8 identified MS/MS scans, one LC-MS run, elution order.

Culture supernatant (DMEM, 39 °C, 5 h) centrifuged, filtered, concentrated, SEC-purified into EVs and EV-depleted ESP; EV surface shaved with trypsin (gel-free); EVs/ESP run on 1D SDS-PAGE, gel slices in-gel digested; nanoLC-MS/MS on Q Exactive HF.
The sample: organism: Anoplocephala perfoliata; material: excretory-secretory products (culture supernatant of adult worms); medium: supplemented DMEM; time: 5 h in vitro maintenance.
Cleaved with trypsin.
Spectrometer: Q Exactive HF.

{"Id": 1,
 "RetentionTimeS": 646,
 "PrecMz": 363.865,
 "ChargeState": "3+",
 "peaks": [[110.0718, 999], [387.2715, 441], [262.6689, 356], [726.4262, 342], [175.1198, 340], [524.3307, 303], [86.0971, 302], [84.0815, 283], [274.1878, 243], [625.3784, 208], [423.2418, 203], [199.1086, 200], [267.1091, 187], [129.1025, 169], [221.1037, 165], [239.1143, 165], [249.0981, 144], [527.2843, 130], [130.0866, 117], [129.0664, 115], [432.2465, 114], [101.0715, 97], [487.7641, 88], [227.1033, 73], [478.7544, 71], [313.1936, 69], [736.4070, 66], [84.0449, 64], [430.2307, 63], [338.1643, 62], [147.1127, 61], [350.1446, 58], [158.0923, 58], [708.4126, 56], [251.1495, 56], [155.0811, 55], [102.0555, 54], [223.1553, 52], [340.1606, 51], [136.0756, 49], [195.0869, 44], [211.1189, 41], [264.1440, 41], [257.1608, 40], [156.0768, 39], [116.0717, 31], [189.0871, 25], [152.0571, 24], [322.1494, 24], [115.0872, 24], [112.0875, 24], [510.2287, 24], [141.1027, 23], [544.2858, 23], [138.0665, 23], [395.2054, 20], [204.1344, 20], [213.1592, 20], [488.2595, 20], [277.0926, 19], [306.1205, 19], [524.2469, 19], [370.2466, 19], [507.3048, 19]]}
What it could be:
- PEHTTHIVR - 99%
Chemical formula: C47H76N16O14; Monoisotopic mass: 1088.5727 Da; Matched intensity: 75%
Matched peaks:
imm E-H2O: 84.04
imm L/I: 86.10
imm E: 102.06
imm H: 110.07
imm R-NH3: 112.09
y1-NH3: 158.09
y1: 175.12
a2: 199.11
internal HT-CO: 211.12
internal IV: 213.16
internal HT-H2O: 221.10
internal HI-CO: 223.16
b2: 227.10
internal HT: 239.11
internal EH-H2O: 249.10
internal HI: 251.15
y2-NH3: 257.16
y4++: 262.67
internal EH: 267.11
y2: 274.19
y5++: 313.19
internal HTT-H2O: 322.15
internal HTT: 340.16
y3-NH3: 370.25
y3: 387.27
y7-H2O++: 423.24
y7++: 432.25
y8-H2O++: 487.76
y8-NH3++: 488.26
y4-NH3: 507.30
y4: 524.33
y5: 625.38
y6-H2O: 708.41
y6: 726.43

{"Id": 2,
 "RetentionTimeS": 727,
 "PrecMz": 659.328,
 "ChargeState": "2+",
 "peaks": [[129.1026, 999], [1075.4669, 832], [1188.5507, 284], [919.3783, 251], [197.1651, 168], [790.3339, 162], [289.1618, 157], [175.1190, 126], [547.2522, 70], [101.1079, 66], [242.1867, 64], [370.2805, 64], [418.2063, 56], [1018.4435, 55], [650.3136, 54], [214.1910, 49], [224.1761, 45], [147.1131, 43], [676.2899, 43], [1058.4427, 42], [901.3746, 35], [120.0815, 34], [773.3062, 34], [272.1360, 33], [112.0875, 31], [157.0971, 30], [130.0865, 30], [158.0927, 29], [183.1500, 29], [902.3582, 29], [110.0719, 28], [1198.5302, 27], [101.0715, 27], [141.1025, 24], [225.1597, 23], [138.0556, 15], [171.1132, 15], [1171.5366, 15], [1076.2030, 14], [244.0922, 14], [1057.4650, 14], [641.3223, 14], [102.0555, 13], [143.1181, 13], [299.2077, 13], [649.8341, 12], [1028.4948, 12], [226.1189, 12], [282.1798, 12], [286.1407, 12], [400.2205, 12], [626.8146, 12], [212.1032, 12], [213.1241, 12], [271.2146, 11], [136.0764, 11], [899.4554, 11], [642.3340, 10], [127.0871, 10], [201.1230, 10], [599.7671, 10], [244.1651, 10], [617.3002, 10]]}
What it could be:
- KIGVENEEENR isolated at M+1 - 99%
Chemical formula: C53H89N17O22; Monoisotopic mass: 1315.6368 Da; Matched intensity: 85%
Matched peaks:
a1: 101.11
imm E: 102.06
imm R-NH3: 112.09
internal GV-CO: 129.10
internal IG-CO: 143.12
internal GV: 157.10
y1-NH3: 158.09
internal IG: 171.11
y1: 175.12
a2: 214.19
b2-H2O: 224.18
b2-NH3: 225.16
b2: 242.19
internal EN: 244.09
a3: 271.21
y2-NH3: 272.14
b3-NH3: 282.18
internal GVE: 286.14
y2: 289.16
b3: 299.21
y3: 418.21
y4: 547.25
prec-NH3++: 650.31
y5: 676.29
y6-NH3: 773.31
y6: 790.33
b8: 899.46
y7-H2O: 901.37
y7-NH3: 902.36
y7: 919.38
y8: 1018.44
b9: 1028.49
y9-H2O: 1057.47
y9-NH3: 1058.44
y9: 1075.47
y10-NH3: 1171.54
y10: 1188.55

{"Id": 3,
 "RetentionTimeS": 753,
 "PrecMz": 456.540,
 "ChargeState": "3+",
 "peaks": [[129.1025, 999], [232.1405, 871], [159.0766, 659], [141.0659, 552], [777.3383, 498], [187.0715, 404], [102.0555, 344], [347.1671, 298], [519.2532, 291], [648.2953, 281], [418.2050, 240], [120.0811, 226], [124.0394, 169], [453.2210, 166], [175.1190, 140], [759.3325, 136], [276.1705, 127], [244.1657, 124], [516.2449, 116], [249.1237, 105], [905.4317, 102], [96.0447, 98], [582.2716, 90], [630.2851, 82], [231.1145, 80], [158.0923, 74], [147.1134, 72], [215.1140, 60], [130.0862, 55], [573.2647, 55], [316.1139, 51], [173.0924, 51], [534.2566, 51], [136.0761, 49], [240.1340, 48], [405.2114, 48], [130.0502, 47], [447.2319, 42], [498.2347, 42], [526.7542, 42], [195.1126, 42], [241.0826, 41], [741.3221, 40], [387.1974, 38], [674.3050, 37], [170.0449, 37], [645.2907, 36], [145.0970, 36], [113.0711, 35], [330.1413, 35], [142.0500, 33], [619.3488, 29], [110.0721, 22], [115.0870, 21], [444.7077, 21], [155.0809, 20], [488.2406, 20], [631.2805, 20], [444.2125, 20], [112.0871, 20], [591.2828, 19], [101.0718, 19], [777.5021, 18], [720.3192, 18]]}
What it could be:
- GEEFKEETADGR - 99%
Chemical formula: C56H86N16O24; Monoisotopic mass: 1366.6001 Da; Matched intensity: 64%
Matched peaks:
imm E: 102.06
imm R-NH3: 112.09
imm F: 120.08
internal TA-CO: 145.10
internal TA-H2O: 155.08
y1-NH3: 158.09
a2: 159.08
internal TA: 173.09
y1: 175.12
b2: 187.07
y2-NH3: 215.11
y2: 232.14
internal FK: 276.17
b3: 316.11
y3-NH3: 330.14
y3: 347.17
internal EFK: 405.21
y4: 418.21
y8-H2O++: 444.21
y8-NH3++: 444.71
y8++: 453.22
y5: 519.25
y9++: 526.75
internal EEFK: 534.26
b5-H2O: 573.26
y10-H2O++: 582.27
b5: 591.28
y6-H2O: 630.29
y6: 648.30
b6: 720.32
y7-H2O: 759.33
y7: 777.34
y8: 905.43

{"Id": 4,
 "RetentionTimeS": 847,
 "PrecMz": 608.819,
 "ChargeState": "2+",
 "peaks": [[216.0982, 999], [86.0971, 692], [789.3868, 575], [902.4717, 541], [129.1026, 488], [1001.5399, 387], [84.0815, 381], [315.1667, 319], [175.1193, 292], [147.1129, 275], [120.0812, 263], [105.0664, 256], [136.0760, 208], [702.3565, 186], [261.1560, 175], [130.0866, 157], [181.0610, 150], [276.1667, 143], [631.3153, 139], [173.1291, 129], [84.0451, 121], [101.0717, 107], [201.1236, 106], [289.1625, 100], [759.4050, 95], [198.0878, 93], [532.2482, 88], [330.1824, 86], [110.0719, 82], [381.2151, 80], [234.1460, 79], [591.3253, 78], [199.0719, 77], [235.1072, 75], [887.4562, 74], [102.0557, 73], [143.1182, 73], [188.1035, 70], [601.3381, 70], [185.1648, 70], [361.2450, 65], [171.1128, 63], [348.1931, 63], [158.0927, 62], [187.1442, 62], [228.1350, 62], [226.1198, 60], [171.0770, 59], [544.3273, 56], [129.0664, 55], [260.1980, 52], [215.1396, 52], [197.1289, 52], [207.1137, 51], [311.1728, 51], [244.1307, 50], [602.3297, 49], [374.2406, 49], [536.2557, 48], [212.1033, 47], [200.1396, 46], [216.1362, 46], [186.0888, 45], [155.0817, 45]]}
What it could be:
- SQVLSAVNENR - 99%
Chemical formula: C49H85N17O19; Monoisotopic mass: 1215.6208 Da; Matched intensity: 55%
Matched peaks:
imm E-H2O: 84.05
imm L/I: 86.10
imm Q: 101.07
imm E: 102.06
internal AV-CO: 143.12
y1-NH3: 158.09
internal AV: 171.11
internal LS-CO: 173.13
y1: 175.12
a2: 188.10
b2-H2O: 198.09
b2-NH3: 199.07
internal QV-CO: 200.14
internal LS: 201.12
b2: 216.10
internal QV: 228.14
y2: 289.16
b3: 315.17
y4: 532.25
y5: 631.32
y6: 702.36
y7: 789.39
y8: 902.47
y9: 1001.54

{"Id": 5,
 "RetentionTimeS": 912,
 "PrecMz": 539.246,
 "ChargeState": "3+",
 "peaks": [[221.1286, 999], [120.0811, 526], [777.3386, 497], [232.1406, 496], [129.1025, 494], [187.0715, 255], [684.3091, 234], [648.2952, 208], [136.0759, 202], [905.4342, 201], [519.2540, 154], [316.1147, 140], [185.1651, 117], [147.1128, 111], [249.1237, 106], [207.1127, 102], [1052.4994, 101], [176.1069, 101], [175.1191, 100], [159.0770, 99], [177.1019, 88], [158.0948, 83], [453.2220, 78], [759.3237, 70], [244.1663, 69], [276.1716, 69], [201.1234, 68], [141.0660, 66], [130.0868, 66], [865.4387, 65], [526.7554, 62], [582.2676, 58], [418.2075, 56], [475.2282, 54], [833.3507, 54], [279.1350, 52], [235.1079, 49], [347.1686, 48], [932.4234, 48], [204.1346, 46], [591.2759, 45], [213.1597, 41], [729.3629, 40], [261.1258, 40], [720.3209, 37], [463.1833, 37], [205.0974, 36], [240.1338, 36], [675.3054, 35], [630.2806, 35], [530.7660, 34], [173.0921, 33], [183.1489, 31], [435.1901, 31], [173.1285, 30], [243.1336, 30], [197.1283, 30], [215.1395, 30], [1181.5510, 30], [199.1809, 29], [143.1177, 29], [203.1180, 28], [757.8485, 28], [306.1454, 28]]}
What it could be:
- TFGEEFKEETADGR - 99%
Chemical formula: C69H102N18O27; Monoisotopic mass: 1614.7162 Da; Matched intensity: 69%
Matched peaks:
imm F: 120.08
y1-NH3: 158.09
internal GE-CO: 159.08
internal TA: 173.09
y1: 175.12
internal FG-CO: 177.10
internal GE: 187.07
internal FG: 205.10
a2: 221.13
y2: 232.14
b2: 249.12
internal FK: 276.17
b3: 306.15
internal GEE: 316.11
y3: 347.17
y4: 418.21
b4: 435.19
y8++: 453.22
internal FGEE: 463.18
y5: 519.25
y9++: 526.76
y10-H2O++: 582.27
y10++: 591.28
y6-H2O: 630.28
y6: 648.30
y12-H2O++: 675.31
y12++: 684.31
y13++: 757.85
y7-H2O: 759.32
y7: 777.34
y8: 905.43
y9: 1052.50
y10: 1181.55

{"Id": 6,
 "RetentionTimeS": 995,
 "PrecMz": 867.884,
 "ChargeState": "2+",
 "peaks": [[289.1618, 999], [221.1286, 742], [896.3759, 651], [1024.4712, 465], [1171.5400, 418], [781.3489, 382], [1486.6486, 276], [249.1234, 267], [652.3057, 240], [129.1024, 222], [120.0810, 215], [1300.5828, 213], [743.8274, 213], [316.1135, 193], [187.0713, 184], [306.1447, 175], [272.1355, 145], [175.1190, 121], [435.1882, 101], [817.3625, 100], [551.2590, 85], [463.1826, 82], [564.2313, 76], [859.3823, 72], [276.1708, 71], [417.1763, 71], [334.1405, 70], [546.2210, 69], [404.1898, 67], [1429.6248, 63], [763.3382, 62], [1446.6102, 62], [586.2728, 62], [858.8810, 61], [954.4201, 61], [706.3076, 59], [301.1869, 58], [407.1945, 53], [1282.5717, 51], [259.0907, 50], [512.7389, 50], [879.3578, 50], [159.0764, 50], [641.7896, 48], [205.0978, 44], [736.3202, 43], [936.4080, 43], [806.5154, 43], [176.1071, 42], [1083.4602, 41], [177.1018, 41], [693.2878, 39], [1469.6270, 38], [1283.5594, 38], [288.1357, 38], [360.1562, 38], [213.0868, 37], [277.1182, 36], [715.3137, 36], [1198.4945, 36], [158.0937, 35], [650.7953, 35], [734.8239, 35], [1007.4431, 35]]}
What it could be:
- TFGEEFKDETFDNR - 99%
Chemical formula: C76H107N19O28; Monoisotopic mass: 1733.7533 Da; Matched intensity: 94%
Matched peaks:
imm F: 120.08
y1-NH3: 158.09
internal GE-CO: 159.08
y1: 175.12
internal FG-CO: 177.10
internal GE: 187.07
internal FG: 205.10
a2: 221.13
b2: 249.12
internal EE: 259.09
y2-NH3: 272.14
internal FK: 276.17
internal EF: 277.12
b3-H2O: 288.14
y2: 289.16
b3: 306.14
internal GEE: 316.11
internal FGE: 334.14
y3: 404.19
a4: 407.19
b4-H2O: 417.18
b4: 435.19
internal FGEE: 463.18
y8++: 512.74
b5-H2O: 546.22
y4: 551.26
b5: 564.23
y9++: 586.27
y10-H2O++: 641.79
y10++: 650.80
y5: 652.31
b6-H2O: 693.29
y11-H2O++: 706.31
y11++: 715.31
y12-H2O++: 734.82
y12++: 743.83
y6-H2O: 763.34
y6: 781.35
y13++: 817.36
prec-H2O++: 858.88
prec-H2O++ M+1: 859.38
y7-NH3: 879.36
y7: 896.38
b8-H2O: 936.41
b8: 954.42
y8-NH3: 1007.44
y8: 1024.47
b9: 1083.46
y9: 1171.54
y10-H2O: 1282.57
y10-NH3: 1283.56
y10: 1300.58
y11: 1429.62
b12: 1446.61
y12-NH3: 1469.63
y12: 1486.65

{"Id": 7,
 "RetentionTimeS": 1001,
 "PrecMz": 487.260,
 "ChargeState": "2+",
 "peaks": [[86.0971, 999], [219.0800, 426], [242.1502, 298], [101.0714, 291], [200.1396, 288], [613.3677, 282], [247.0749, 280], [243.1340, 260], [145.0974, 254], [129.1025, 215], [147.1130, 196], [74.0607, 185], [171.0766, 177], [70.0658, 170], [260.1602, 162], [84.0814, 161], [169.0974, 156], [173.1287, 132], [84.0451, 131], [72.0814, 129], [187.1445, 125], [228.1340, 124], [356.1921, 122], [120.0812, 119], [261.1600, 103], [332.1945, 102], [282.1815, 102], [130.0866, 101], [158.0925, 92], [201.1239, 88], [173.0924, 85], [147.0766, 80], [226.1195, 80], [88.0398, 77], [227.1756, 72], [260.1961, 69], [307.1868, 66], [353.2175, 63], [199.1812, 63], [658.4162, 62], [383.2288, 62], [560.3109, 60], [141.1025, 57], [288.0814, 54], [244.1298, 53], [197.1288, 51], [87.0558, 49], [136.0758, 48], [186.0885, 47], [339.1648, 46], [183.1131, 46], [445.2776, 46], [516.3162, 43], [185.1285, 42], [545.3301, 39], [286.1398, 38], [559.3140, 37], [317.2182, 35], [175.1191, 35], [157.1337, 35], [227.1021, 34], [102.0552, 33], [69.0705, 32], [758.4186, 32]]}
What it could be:
- DMIPAIANK isolated at M+1 - 90%
Chemical formula: C42H73N11O13S; Monoisotopic mass: 971.5110 Da; Matched intensity: 43%
Matched peaks:
imm P: 70.07
imm K-NH3: 84.08
imm L/I: 86.10
imm N: 87.06
a1: 88.04
y1-H2O: 129.10
y1-NH3: 130.09
y1: 147.11
a2: 219.08
y2-NH3: 244.13
b2: 247.07
internal IPA: 282.18
y6++: 307.19
y3: 332.19
internal PAIA: 353.22
y4: 445.28
y5: 516.32
y6: 613.37

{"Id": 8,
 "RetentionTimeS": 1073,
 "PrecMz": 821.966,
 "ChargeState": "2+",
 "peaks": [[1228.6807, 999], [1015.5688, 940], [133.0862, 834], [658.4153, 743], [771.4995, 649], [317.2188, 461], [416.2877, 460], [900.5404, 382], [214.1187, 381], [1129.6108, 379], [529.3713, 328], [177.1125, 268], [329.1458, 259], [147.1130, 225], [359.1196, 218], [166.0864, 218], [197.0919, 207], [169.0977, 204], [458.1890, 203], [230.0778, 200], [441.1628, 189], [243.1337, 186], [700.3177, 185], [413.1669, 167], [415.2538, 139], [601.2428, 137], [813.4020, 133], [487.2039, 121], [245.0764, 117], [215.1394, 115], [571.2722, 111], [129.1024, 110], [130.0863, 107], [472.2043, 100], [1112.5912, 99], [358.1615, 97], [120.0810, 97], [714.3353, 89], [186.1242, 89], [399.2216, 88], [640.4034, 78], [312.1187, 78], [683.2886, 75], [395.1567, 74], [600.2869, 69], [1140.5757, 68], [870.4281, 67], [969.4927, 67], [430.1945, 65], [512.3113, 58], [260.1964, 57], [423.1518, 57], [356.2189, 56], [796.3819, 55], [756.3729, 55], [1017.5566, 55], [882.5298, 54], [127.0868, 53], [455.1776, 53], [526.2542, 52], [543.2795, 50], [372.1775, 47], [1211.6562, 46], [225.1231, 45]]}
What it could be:
- GTVRVNDEIEIVGIK isolated at M+1 - 99%
Chemical formula: C71H124N20O24; Monoisotopic mass: 1640.9097 Da; Matched intensity: 68%
Matched peaks:
y1-H2O: 129.10
y1-NH3: 130.09
y1: 147.11
internal VN-CO: 186.12
internal VN: 214.12
internal EI-CO: 215.14
internal EI-H2O: 225.12
internal ND: 230.08
internal EI: 243.13
internal DE: 245.08
y2: 260.20
y3: 317.22
internal VND: 329.15
internal IEI: 356.22
internal DEI: 358.16
internal NDE: 359.12
internal EIE: 372.18
internal EIVG: 399.22
y4: 416.29
internal VNDE: 458.19
internal NDEI: 472.20
internal DEIE: 487.20
y5: 529.37
y6-H2O: 640.40
y6: 658.42
y7: 771.50
y8-H2O: 882.53
y8: 900.54
y9: 1015.57
y10-NH3: 1112.59
y10: 1129.61
y11-NH3: 1211.66
y11: 1228.68